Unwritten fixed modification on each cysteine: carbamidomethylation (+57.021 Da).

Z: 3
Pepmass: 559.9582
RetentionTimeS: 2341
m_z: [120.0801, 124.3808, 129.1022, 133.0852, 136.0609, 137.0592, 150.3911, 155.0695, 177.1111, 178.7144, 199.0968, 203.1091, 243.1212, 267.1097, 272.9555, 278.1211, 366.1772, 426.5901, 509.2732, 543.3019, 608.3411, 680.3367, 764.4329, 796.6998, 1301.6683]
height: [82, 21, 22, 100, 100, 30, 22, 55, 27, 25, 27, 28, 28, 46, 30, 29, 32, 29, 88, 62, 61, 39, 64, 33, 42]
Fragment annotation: 120.0801 imm. F, 129.1022 y1-H2O, 267.1097 b2, 366.1772 b3, 509.2732 y4, 608.3411 y5, 680.3367 b7, 764.4329 y7
Possible identities: {"EHVVGTGSFGVVYQAK": 0.90}
Modifications: none; Formula: C76H116N20O23; Calculated monoisotopic mass: 1676.8522 Da; Bond coverage: 6 of 15; Protein match: non-specific serine/threonine protein kinase (Os03g0841800, Q0DLX0); Residues: 89-104; Neutral mass: 1676.853 Da; Cleavage: one end was not made by the enzyme

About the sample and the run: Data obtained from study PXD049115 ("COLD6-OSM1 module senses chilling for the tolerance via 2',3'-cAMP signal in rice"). The sample comes from Oryza sativa. Protein digestion was performed with trypsin. The fragmentation method was HCD, and the measurements were made on Orbitrap Fusion Lumos.